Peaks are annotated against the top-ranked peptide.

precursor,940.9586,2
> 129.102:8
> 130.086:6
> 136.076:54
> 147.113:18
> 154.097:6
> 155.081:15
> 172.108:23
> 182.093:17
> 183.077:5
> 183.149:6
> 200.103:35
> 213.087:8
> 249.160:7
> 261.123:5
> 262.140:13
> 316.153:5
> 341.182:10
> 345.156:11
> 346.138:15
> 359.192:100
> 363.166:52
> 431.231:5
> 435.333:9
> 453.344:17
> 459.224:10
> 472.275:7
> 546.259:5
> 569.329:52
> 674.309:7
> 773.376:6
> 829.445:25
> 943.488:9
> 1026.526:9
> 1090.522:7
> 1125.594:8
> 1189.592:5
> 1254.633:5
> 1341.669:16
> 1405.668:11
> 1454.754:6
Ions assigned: 147.113: y(1) +K, 262.140: y(2) +D, 359.192: y(3) +P, 472.275: y(4) +L, 569.329: y(5) +P, 829.445: y(7) +PY, 943.488: y(8) +N, 1090.522: y(9) +M[+15.9949], 1189.592: y(10) +V, 1405.668: y(12) +SE, 200.103: b(2) +QA, 363.166: b(3) +Y, 129.102: y(1)-H2O, 130.086: y(1)-NH3, 341.182: y(3)-H2O, 1026.526: y(9)-CH4SO, 1125.594: y(10)-CH4SO, 1254.633: y(11)-CH4SO, 1341.669: y(12)-CH4SO, 1454.754: y(13)-CH4SO, 182.093: b(2)-H2O, 183.077: b(2)-NH3, 345.156: b(3)-H2O, 346.138: b(3)-NH3, 459.224: b(4)-NH3, 546.259: b(5)-NH3, 674.309: b(6)-H2O, 773.376: b(7)-H2O, 172.108: a(2), 213.087: internal PD, 261.123: internal PY, 136.076: imm. Y
What it could be:
1. QAYLSEVM[+15.9949]NPYPLPDK (99%)
Precursor error: +0.0 ppm
Share of listed intensity explained: 89%
Backbone bonds with an ion: 12 of 15
Precursor neutral mass: 1879.903 Da
Order not shown by the fragments: Q1-A2, S5-E6, P10-Y11

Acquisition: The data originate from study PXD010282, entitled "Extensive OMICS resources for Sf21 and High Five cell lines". Organisms in this study: Spodoptera frugiperda and Trichoplusia ni. Sample conditions: strain: Sf21; material: cells; extract: tryptic peptides, high pH reversed-phase prefractionated; method: MaxQuant Andromeda peak list, HCD FTMS. enzyme=trypsin. Note that fragments of known charge are reported as if singly charged.